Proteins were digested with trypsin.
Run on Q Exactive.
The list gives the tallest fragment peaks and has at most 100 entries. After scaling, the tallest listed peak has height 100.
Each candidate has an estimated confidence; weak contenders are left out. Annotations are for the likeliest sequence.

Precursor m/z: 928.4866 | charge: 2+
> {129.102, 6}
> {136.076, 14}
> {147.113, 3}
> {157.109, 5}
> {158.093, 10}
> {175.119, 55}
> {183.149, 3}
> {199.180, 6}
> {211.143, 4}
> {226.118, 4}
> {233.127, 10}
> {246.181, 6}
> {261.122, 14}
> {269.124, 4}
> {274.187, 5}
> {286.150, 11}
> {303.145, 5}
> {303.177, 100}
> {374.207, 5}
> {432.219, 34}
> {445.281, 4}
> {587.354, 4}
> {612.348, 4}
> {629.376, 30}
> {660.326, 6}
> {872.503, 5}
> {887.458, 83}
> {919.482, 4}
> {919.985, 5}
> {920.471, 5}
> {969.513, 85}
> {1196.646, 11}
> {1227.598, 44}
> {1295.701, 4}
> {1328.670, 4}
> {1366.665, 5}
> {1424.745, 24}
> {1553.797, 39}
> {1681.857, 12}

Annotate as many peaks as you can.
{"imm(Y)": 136.08, "y1-H2O": 157.11, "y1-NH3": 158.09, "y1": 175.12, "internal PI-CO": 183.15, "internal PI": 211.14, "internal PQ": 226.12, "a2": 233.13, "b2": 261.12, "y2-NH3": 286.15, "y2": 303.18, "b3": 374.21, "y3": 432.22, "b5-NH3": 612.35, "b5": 629.38, "y5": 660.33, "y7": 887.46, "p-H2O(2+)": 919.48, "p-NH3(2+)": 919.99, "b8": 969.51, "b10": 1196.65, "y10": 1227.60, "b11": 1295.70, "y11-NH3": 1366.67, "b12": 1424.75, "b13": 1553.80, "b14": 1681.86}

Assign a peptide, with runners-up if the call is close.
YPIVRPQDVQVEEQR 0.99

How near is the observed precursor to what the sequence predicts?
The error is -0.1 ppm, given a calculated m/z of 928.4867.